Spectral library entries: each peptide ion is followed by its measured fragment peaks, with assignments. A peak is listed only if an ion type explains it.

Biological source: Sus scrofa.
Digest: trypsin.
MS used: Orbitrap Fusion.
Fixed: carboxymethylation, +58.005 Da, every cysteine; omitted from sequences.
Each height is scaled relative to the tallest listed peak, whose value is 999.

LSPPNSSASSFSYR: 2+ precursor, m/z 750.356
136.076 38 imm(Y)
175.119 47 y1
185.092 17 internal SP
601.779 94 y11^2+
650.306 999 y12^2+
746.359 30 y6
817.389 31 y7
904.422 49 y8
991.456 48 y9
1105.497 44 y10
1202.546 132 y11
1299.598 21 y12
How sure: 99%